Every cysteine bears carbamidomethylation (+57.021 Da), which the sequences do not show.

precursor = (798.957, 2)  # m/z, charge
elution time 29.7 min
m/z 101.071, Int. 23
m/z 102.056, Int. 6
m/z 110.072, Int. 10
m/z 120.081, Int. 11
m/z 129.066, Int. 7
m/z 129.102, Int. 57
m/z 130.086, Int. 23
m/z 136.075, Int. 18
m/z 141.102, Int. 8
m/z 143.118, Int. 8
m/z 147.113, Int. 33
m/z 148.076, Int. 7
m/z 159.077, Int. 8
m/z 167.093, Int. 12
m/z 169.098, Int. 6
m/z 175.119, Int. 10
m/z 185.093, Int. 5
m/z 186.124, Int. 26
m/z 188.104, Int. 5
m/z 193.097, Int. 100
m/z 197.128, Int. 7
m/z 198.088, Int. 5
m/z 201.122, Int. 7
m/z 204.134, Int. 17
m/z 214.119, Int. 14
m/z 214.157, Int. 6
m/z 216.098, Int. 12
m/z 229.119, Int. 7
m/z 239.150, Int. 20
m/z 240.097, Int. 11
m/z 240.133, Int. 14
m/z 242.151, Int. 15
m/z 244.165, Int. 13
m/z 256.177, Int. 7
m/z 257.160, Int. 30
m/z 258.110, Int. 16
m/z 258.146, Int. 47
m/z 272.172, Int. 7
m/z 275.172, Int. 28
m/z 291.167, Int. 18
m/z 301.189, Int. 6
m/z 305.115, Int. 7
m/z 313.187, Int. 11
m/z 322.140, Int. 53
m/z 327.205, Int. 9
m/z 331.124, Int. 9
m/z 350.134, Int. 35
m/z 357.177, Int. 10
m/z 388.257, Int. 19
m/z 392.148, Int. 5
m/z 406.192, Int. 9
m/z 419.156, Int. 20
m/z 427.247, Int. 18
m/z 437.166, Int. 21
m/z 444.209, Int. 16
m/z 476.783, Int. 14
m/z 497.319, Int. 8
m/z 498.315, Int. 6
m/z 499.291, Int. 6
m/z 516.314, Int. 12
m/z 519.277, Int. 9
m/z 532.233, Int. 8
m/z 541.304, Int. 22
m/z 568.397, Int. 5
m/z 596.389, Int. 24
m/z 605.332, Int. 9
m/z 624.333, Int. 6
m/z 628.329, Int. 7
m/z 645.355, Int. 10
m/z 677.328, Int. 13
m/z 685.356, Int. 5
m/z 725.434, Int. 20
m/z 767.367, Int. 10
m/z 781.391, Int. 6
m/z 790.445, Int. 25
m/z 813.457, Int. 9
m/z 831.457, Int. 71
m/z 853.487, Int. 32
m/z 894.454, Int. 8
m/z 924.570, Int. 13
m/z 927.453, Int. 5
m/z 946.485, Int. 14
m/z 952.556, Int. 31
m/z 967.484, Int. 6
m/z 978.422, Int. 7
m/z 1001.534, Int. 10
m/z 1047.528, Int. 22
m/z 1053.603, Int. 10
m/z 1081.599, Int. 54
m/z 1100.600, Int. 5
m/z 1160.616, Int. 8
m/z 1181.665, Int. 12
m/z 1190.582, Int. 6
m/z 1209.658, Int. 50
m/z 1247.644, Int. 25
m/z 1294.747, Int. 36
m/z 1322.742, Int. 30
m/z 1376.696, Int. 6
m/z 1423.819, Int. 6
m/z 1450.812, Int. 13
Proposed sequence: VRQLVEQVEQIQK [99%]
Elemental formula: C69H121N21O22
Calculated mass: 1595.8995 Da
Bonds covered: 10 of 12
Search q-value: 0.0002
Source protein: Transmembrane p24 trafficking protein 9 (TMED9, F6VM62)
Location: 168-180
Annotated peaks: y1 at 147.113, y2 at 275.172, y3 at 388.257, y4 at 516.314, y5 at 645.355, y8 at 1001.534, y9 at 1100.600, b2 at 256.177, b4 at 497.319, b5 at 596.389, b6 at 725.434, b7 at 853.487, b7++ at 427.247, b8 at 952.556, b8++ at 476.783, b9 at 1081.599, b9++ at 541.304, b10 at 1209.658, b10++ at 605.332, b11 at 1322.742, b12 at 1450.812, y1-H2O at 129.102, y1-NH3 at 130.086, y2-H2O at 257.160, y2-NH3 at 258.146, y4-NH3 at 499.291, y5-NH3 at 628.329, b2-NH3 at 239.150, a5 at 568.397, a9 at 1053.603, a10 at 1181.665, a11 at 1294.747, parent-NH3++ at 790.445, internal VEQ at 357.177, immonium Q at 101.071, immonium E at 102.056

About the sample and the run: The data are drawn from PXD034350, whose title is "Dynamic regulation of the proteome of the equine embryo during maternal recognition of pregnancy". Source organism: Equus caballus. Experimental condition: material: embryo (conceptus). Proteins were cut into peptides with trypsin. Instrument used: Q Exactive HF. Fragmentation used: HCD.